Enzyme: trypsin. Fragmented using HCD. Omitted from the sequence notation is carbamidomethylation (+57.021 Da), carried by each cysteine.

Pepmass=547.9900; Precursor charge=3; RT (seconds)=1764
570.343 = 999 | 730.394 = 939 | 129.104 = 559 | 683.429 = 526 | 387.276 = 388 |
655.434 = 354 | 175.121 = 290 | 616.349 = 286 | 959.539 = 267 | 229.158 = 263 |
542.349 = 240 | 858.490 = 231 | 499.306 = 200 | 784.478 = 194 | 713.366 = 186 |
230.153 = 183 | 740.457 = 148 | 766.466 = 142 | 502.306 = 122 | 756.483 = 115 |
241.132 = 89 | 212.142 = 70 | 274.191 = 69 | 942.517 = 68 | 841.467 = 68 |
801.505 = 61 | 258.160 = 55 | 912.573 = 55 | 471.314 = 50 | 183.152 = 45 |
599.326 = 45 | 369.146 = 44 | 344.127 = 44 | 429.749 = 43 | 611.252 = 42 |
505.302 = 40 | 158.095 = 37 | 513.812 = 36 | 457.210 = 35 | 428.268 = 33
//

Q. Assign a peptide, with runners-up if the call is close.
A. TRVAAAITKNNDLVR
Match confidence: near certain

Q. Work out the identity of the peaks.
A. y1 (175.121), y2 (274.191), y3 (387.276), y4 (502.306), y5 (616.349), y6 (730.394), y7 (858.490), y7 2+ (429.749), y8 (959.539), b2 (258.160), b4 (428.268), b5 (499.306), b6 (570.343), b7 (683.429), b8 (784.478), b9 (912.573), b10 2+ (513.812), y1-NH3 (158.095), y5-NH3 (599.326), y6-NH3 (713.366), y7-NH3 (841.467), y8-NH3 (942.517), b2-NH3 (241.132), b8-H2O (766.466), b10-NH3 2+ (505.302), a6 (542.349), a7 (655.434), a8 (756.483), int TK-H2O (212.142), int TK (230.153), int NND (344.127), int NNDL (457.210)

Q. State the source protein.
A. Tropomodulin-2 (TMOD2, Q9NZR1), residues 328 to 342.

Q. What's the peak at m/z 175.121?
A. It is y1 at m/z 175.121: the last residue (R), charge 1+.